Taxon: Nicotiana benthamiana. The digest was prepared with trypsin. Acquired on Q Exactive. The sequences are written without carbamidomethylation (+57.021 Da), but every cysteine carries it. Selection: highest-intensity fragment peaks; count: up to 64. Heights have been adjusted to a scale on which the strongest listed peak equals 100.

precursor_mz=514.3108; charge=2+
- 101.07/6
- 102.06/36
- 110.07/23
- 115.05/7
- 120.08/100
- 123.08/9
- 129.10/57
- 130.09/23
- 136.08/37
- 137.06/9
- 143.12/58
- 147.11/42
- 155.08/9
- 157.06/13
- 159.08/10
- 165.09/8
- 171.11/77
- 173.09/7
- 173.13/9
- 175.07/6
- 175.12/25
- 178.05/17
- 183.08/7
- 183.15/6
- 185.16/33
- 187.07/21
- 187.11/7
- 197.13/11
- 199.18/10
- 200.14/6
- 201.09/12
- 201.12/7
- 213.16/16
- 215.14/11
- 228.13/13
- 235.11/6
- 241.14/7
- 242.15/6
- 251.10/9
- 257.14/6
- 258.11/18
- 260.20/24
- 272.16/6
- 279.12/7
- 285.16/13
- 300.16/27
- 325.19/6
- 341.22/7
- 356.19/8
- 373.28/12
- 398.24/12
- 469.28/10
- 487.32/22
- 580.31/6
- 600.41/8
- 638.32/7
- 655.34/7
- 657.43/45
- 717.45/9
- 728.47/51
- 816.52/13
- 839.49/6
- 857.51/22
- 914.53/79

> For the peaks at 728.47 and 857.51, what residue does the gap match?
The match is glutamate (E): gap 129.04, residue mass 129.04.

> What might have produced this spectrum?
{"LGEAGLNLLK": "near certain, 99%"}

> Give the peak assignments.
E immonium (102.06); y1-H2O (129.10); y1-NH3 (130.09); a2 (143.12); y1 (147.11); internal GE-CO (159.08); b2 (171.11); internal EA-CO (173.09); internal EA-H2O (183.08); internal GE (187.07); internal LN-CO (200.14); internal EA (201.09); internal LN (228.13); internal AGL (242.15); internal GEA (258.11); y2 (260.20); a3 (272.16); internal GLN (285.16); b3 (300.16); internal AGLN (356.19); y3 (373.28); internal GLNL (398.24); y4 (487.32); y5 (600.41); b7-NH3 (638.32); b7 (655.34); y6 (657.43); y7 (728.47); y8-H2O (839.49); y8 (857.51); y9 (914.53)

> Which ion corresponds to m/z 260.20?
Ion: y2. m/z: 260.20. Corresponds to the last 2 residues (LK), charge 1+.